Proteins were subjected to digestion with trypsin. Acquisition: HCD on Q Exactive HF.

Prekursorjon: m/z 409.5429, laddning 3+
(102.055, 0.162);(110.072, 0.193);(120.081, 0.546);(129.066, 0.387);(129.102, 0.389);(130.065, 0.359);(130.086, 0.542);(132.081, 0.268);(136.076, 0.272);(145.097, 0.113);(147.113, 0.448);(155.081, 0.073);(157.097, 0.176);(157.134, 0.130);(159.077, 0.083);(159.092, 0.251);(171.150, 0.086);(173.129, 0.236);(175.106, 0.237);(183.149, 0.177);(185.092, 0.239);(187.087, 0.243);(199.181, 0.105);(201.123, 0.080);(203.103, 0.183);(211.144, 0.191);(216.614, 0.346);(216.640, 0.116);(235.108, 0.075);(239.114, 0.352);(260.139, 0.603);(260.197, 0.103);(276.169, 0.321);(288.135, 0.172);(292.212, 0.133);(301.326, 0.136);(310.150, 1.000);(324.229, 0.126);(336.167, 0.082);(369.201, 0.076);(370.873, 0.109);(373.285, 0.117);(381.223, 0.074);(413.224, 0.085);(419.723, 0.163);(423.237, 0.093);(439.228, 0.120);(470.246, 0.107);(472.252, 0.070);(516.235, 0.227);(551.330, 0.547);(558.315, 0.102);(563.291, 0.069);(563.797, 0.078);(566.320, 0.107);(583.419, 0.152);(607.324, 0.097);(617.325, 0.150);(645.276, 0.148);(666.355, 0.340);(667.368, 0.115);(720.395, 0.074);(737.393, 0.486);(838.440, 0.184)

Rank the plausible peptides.
TWTTADFRTK
Probability correct: 0.99

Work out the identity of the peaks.
120.08 is immonium F, 129.10 is y1-H2O+, 130.09 is y1-NH3+, 147.11 is y1+, 159.09 is immonium W, 260.14 is a2+, 276.17 is y4++, 288.14 is b2+, 369.20 is y6++, 419.72 is y7++, 470.25 is y8++, 551.33 is y4+, 563.29 is y9++, 563.80 is y9++ isotope, 666.36 is y5+, 737.39 is y6+, 838.44 is y7+

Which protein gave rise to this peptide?
A-kinase anchor protein 8-like (Akap8l, Q9R0L7), residues 266 to 275.

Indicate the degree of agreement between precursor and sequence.
Calculated m/z: 409.5437; error: -1.8 ppm.

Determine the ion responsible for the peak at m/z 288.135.
m/z 288.135 is b2+: the first 2 residues (TW), charge 1+.